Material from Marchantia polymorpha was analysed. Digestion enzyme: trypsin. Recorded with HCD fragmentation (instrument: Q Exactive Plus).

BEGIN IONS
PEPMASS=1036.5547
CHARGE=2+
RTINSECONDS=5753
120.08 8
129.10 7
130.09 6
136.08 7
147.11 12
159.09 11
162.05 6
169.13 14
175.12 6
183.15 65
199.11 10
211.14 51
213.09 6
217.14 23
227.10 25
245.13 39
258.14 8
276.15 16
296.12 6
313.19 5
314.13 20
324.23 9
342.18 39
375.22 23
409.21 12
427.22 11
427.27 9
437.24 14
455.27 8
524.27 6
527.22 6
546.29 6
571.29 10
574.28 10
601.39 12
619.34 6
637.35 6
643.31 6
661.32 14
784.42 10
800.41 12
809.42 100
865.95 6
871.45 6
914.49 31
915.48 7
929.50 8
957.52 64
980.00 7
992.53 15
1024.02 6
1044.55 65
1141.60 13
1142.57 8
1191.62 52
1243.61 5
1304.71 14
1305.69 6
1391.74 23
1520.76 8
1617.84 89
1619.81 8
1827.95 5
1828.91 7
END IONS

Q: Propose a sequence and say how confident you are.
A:
1. LMPLPESLFSPSGDLIVEK	99%

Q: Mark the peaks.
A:
120.08,F immonium
129.10,y1-H2O
130.09,y1-NH3
147.11,y1
183.15,PL-CO internal
199.11,PE-CO internal
211.14,PL internal
217.14,a2
227.10,PE internal
245.13,b2
258.14,y2-H2O
276.15,y2
296.12,PES-H2O internal
314.13,PES internal
342.18,b3
375.22,y3
427.22,LPES internal
427.27,a4
437.24,PLPE internal
455.27,b4
524.27,PLPES internal
574.28,PESLF internal
601.39,y5
637.35,PLPESL internal
661.32,PESLFS internal
800.41,y15-H2O(2+)
809.42,y15(2+)
865.95,y16(2+)
914.49,y17(2+)
957.52,y9
980.00,y18(2+)
1044.55,y10
1191.62,y11
1304.71,y12
1391.74,y13
1617.84,y15

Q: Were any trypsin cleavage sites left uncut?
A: None were missed.